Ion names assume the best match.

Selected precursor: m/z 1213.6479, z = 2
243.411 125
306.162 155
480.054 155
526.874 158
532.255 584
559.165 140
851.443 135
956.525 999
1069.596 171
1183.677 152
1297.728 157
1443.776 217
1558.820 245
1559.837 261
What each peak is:
- y8, 956.525
- y4, 532.255
- y13, 1558.820
- y12, 1443.776
- y9, 1069.596
- y2, 306.162
- b9-NH3, 851.443
Assignment: VGINGEANLDFLNIPLTIPEMR [fairly high, 90%]
Formula: C108H176N28O33S
Calculated monoisotopic mass: 2425.2675 Da
Error: +5.7 ppm
Share of listed intensity explained: 69%
Observed mass: 2425.281 Da
Specificity: one end was not made by the enzyme

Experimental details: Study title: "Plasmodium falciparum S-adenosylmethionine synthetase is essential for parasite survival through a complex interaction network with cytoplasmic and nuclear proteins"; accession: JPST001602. The sample: organism: Plasmodium falciparum; strain: NF54; extract: streptavidin pull-down of biotinylated proteins; method: nanoLC-MS/MS Orbitrap Exploris 480 DDA positive mode. Enzyme: trypsin. The peptide ions were fragmented by HCD.